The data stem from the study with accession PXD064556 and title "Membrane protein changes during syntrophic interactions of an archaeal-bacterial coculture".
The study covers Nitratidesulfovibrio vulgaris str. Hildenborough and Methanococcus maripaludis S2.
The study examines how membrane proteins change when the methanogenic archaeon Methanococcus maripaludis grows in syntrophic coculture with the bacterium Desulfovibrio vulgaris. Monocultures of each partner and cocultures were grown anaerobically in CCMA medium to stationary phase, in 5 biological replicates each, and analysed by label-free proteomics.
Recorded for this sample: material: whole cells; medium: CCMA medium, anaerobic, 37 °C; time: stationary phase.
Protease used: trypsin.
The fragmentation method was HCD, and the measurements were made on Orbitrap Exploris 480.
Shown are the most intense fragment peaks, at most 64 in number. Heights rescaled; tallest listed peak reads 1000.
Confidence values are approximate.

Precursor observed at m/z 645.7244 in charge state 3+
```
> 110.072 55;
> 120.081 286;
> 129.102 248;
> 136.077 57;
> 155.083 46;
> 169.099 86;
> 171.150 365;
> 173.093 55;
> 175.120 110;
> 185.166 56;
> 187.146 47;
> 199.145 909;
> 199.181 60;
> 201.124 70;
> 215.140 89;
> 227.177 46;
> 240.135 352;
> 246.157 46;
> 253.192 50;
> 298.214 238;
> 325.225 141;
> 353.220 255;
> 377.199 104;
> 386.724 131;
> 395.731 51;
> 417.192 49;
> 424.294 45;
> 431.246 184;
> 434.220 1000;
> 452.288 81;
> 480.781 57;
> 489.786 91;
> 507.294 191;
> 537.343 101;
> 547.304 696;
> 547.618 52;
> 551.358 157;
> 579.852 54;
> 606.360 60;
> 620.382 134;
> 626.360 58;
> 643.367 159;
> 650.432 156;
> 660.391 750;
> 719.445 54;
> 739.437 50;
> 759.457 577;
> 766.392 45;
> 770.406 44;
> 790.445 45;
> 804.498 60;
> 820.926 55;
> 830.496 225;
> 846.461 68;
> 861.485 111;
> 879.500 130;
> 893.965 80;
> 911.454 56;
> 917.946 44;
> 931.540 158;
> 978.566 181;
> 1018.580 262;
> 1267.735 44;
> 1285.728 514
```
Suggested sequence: VVVPAALPGISTAVILGMAR
Probability correct: 0.99
Lower-ranked matches: -
Modified residues: none
Molecular formula: C88H155N23O23S
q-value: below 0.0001
Protein match: Phosphate transport system permease protein (pstC, Q728X4)
Peaks accounted for:
- internal PG, 155.08
- internal PA, 169.10
- a2, 171.15
- internal TA, 173.09
- y1, 175.12
- b2, 199.15
- internal IL-CO, 199.18
- internal IS, 201.12
- internal IL, 227.18
- internal PAA, 240.14
- y2, 246.16
- b3, 298.21
- internal PAAL, 353.22
- y3, 377.20
- y4-NH3, 417.19
- y4, 434.22
- internal PAALPG, 507.29
- b6, 537.34
- y5, 547.30
- y13++, 643.37
- b7, 650.43
- y6, 660.39
- y7, 759.46
- b9, 804.50
- y8, 830.50
- y9, 931.54
- y10, 1018.58
- y13-H2O, 1267.74
- y13, 1285.73